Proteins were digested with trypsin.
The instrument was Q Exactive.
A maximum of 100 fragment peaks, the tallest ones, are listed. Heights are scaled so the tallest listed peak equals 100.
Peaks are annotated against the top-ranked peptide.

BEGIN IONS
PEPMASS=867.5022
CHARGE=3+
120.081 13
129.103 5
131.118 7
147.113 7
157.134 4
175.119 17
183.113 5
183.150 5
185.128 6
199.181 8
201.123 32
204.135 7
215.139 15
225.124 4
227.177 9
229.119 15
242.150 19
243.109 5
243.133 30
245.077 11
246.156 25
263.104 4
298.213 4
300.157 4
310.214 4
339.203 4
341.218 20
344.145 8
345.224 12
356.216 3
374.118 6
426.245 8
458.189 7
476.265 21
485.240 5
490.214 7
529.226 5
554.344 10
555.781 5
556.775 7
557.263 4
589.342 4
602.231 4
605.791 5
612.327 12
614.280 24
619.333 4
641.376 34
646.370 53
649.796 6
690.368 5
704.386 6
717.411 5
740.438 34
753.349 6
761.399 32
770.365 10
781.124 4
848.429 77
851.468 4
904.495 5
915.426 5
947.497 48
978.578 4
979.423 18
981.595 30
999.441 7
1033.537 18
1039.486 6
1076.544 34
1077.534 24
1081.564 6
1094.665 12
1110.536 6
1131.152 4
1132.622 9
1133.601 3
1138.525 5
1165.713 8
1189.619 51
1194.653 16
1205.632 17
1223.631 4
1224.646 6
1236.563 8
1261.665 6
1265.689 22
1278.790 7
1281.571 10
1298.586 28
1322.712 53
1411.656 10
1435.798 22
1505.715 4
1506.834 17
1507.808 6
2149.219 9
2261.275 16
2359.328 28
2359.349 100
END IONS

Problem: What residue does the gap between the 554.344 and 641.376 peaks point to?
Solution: The step is 87.032; serine (S) has residue mass 87.032 and matches it.

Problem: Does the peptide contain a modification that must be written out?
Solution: No, there is none to report.

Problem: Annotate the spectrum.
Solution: 147.113 -> y1, 341.218 -> y3, 554.344 -> y5, 641.376 -> y6, 740.438 -> y7, 981.595 -> y9, 1094.665 -> y10, 1165.713 -> y11, 1278.790 -> y12, 2149.219 -> y20, 2359.349 -> y22, 242.150 -> b3, 339.203 -> b4, 646.370 -> b7, 555.781 -> b11++, 1223.631 -> b12, 612.327 -> b12++, 1322.712 -> b13, 1435.798 -> b14, 1506.834 -> b15, 129.103 -> y1-H2O, 851.468 -> y8-NH3, 426.245 -> y8-NH3++, 1205.632 -> b12-H2O, 298.213 -> internal-LAL, 120.081 -> immonium F

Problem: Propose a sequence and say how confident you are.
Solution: AGIPLGHEFTSLVLALLQVSGRPPK
Match probability: 99%

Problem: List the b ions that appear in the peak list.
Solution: b3, b4, b7, b11, b12, b13, b14 and b15.

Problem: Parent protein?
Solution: NADH dehydrogenase (ahpF, P42974), residues 78 to 102.

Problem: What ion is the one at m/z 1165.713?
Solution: What appears at m/z 1165.713 is y11, namely the last 11 residues (ALLQVSGRPPK), charge 1+.

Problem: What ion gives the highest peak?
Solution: Peak m/z 2359.349 -> y22: the last 22 residues (PLGHEFTSLVLALLQVSGRPPK), charge 1+.